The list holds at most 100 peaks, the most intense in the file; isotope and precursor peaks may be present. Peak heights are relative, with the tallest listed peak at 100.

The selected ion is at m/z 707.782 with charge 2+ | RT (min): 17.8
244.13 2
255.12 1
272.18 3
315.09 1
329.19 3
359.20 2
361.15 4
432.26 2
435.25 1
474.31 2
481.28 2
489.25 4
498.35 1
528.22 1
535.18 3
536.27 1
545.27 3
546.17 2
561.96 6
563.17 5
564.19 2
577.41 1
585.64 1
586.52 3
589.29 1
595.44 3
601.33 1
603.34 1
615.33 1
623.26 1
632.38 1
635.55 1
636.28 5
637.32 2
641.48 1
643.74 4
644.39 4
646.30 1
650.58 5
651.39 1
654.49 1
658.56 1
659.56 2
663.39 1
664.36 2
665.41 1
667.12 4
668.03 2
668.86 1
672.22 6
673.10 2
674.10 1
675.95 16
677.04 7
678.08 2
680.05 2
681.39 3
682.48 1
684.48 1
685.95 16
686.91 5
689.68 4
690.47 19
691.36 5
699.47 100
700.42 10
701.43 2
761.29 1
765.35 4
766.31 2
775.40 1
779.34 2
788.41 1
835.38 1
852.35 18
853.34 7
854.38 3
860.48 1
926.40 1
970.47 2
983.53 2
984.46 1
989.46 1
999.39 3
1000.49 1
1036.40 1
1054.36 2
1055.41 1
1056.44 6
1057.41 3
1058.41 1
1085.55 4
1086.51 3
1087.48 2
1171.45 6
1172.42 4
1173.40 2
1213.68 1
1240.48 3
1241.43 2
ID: DQDGFSEM(+15.99)QGER
Certainty: secure, 99%
Mods: oxidation on M8
Explained intensity: 23%
Bond coverage: 9 of 11
Neutral mass: 1413.549 Da
Assignments: y3 361.15; y4 489.25; y5 636.28; y6 765.35; y7 852.35; y8 999.39; y9 1056.44; y10 1171.45; b2 244.13; b3 359.20; b5 563.17; b11 1240.48; b5-H2O 545.27; a5 535.18; b5 iso1 564.19; y5 iso1 637.32; y6 iso1 766.31; y7 iso1 853.34; y8 iso1 1000.49; y9 iso1 1057.41; y10 iso1 1172.42; b11 iso1 1241.43

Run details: Sample details: run type: standard; material: synthetic tryptic peptide pool. Fragmentation by CID; spectra measured on Orbitrap Fusion ETD. Low-resolution MS/MS; allow 0.5 m/z on fragment masses. Source: synthetic peptides.